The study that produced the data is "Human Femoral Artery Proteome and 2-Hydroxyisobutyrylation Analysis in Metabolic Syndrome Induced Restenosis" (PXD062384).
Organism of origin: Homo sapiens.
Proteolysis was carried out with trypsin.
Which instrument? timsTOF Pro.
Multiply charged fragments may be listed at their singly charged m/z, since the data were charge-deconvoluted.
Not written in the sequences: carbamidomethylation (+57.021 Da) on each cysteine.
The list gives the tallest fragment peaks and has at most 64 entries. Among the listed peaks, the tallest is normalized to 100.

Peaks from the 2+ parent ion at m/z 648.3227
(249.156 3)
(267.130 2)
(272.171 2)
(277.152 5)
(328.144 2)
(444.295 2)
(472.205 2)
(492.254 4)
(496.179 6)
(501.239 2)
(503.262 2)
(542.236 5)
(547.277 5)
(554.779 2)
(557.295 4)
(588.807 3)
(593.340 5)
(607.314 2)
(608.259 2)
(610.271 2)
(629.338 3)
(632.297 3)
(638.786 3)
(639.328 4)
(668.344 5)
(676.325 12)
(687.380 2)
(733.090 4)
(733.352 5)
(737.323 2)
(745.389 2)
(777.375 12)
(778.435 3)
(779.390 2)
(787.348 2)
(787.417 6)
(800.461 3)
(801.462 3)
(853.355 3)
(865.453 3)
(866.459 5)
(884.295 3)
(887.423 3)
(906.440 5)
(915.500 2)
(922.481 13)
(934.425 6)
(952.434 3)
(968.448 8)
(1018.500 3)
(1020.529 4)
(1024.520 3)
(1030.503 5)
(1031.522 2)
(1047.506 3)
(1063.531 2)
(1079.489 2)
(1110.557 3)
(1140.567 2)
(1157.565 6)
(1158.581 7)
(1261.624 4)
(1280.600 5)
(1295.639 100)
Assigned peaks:
- y4, 444.295
- b4, 496.179
- y6, 687.380
- b6, 737.323
- y7, 800.461
- y8, 915.500
- y9, 1030.503
- y10-H2O, 1140.567
- y10, 1158.581
- precursor, 1295.639
ID: HQDDLQDVIGR (very likely)
Formula: C53H86N18O20; Error: +3.3 ppm; Matched intensity: 38%; Bond coverage: 7 of 10; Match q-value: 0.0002; Source protein: Deoxyribonuclease TATDN1 (TATDN1, Q6P1N9); Organism: Homo sapiens; Observed mass: 1294.631 Da